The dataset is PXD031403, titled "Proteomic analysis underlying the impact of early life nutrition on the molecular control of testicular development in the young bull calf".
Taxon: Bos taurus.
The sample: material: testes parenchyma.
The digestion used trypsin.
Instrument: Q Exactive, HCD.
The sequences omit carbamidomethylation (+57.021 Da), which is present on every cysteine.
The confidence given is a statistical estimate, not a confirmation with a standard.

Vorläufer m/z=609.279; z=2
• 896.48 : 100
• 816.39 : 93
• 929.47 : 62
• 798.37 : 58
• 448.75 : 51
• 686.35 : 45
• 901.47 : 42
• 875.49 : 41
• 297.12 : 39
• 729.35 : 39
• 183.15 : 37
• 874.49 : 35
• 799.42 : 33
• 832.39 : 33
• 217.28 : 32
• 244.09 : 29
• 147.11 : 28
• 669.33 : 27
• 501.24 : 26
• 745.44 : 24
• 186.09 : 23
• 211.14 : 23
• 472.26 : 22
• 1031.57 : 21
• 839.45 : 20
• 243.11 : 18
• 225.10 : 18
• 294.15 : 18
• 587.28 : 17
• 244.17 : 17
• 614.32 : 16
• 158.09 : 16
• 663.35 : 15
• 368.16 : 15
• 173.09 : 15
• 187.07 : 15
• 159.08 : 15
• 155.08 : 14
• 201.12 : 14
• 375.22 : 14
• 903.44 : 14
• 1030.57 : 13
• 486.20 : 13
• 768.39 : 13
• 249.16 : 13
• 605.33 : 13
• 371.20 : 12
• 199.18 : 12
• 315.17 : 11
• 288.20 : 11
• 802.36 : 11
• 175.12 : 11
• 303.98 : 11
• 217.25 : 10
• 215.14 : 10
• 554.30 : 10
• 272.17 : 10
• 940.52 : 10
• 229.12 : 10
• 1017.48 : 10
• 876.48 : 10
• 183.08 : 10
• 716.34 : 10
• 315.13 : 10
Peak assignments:
147.11,y1
294.15,y2
554.30,y4
669.33,y5
832.39,y6
903.44,y7
1017.48,y8
315.13,b3
605.33,y5-CH4SO
768.39,y6-CH4SO
183.08,b2-H2O
297.12,b3-H2O
368.16,b4-H2O
173.09,a2
Peptide: EANAYDFIM(ox)K (firm, 99%)
PTMs: oxidation on M9
Chemical formula: C54H80N12O18S
Theoretical neutral mass: 1216.5434 Da
Intensity explained: 17%
Bond coverage: 7 of 9
Measured neutral mass: 1216.543 Da
Order not fixed by the main ion series: E1-A2, F7-I8